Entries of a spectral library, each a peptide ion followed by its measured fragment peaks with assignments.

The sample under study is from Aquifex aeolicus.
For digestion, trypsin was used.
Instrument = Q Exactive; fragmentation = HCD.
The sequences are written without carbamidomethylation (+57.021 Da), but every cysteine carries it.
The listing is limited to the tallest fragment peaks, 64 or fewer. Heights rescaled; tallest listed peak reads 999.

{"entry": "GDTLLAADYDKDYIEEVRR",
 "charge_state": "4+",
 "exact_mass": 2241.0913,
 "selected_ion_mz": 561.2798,
 "ions": [[157.13, 408, "internal-LA-CO"], [169.13, 176], [173.06, 131, "b2"], [175.12, 255, "y1"], [185.13, 317, "internal-LA"], [187.14, 316, "internal-TL-CO"], [193.10, 145], [197.13, 179, "internal-TL-H2O"], [199.18, 265, "internal-LL-CO"], [215.14, 254, "internal-TL"], [221.09, 96], [227.18, 102, "internal-LL"], [229.12, 81, "internal-EV"], [251.10, 105], [256.09, 263, "b3-H2O"], [274.10, 364, "b3"], [284.16, 113], [288.20, 122], [297.15, 93], [323.17, 90], [324.16, 81], [325.15, 112], [341.18, 322], [359.19, 81, "a4"], [369.18, 167, "b4-H2O"], [387.19, 113, "b4"], [389.21, 124], [441.25, 163], [455.29, 879], [482.76, 191, "y7++"], [485.34, 106], [495.92, 215, "y11+++"], [522.30, 76], [534.26, 202, "y12+++"], [536.28, 352], [540.28, 164, "y8++"], [557.94, 532, "y13+++"], [581.62, 999, "y14+++"], [590.33, 182], [603.34, 168], [604.32, 548, "y9++"], [619.31, 441, "y15+++"], [619.64, 724, "y15+++ iso1"], [649.37, 197], [661.84, 318, "y10++"], [702.41, 192], [713.46, 116], [735.37, 75], [743.37, 648, "y11++"], [779.31, 84], [792.37, 98, "y12-NH3++"], [800.88, 718, "y12++"], [807.43, 76], [827.40, 123, "y13-H2O++"], [829.44, 96], [836.40, 856, "y13++"], [841.92, 158], [871.92, 641, "y14++"], [872.42, 857, "y14++ iso1"], [909.57, 321], [916.54, 115], [928.46, 191, "y15++"], [936.48, 153], [964.52, 187, "y7"]]}
Estimated confidence: 0.99